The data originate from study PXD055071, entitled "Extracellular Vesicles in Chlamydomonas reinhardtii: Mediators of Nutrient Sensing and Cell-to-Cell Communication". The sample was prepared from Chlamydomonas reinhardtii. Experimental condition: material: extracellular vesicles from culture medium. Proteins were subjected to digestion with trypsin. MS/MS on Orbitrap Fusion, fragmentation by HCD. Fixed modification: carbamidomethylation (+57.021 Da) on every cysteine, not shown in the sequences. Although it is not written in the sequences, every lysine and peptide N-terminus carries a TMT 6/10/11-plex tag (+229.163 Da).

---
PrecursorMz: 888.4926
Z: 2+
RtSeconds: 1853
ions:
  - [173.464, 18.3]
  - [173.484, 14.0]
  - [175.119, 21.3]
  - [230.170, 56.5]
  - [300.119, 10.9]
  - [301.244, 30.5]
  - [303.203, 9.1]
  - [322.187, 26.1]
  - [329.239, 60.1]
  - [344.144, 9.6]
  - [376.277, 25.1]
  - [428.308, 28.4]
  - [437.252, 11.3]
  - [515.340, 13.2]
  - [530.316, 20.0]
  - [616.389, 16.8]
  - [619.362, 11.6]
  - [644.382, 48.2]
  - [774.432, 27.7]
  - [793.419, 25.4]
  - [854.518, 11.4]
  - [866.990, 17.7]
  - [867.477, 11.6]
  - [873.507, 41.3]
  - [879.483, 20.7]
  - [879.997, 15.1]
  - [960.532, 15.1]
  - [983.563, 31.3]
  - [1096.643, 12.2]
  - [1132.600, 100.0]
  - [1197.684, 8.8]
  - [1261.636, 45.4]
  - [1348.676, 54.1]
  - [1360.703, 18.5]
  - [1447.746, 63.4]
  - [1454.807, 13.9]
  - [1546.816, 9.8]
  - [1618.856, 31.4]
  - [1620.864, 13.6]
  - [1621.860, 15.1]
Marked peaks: y1 +R at 175.119 | y2 +F at 322.187 | y6 at 793.419 | y9 +PLE at 1132.600 | y10 +E at 1261.636 | y11 +S at 1348.676 | y12 +V at 1447.746 | b1 +V at 329.239 | b2 +V at 428.308 | b3 +S at 515.340 | b4 +E at 644.382 | b6 +PL at 854.518 | b7 +E at 983.563 | b8 +L at 1096.643 | b9 +T at 1197.684 | b11 +QE at 1454.807 | a1 at 301.244 | a4 at 616.389 | precursor-H2O++ at 879.483 | tag ion at 230.170
Suggested sequence: VVSEPLELTQEFR
Chance of being right: 99%
Molecular formula: C77[13C]4H131N18[15N]O25 | Monoisotopic mass: 1774.9668 Da | Share of listed intensity explained: 66% | Bonds covered: 10 of 12 | Observed mass: 1774.971 Da | Order taken from the database: P5-L6, Q10-E11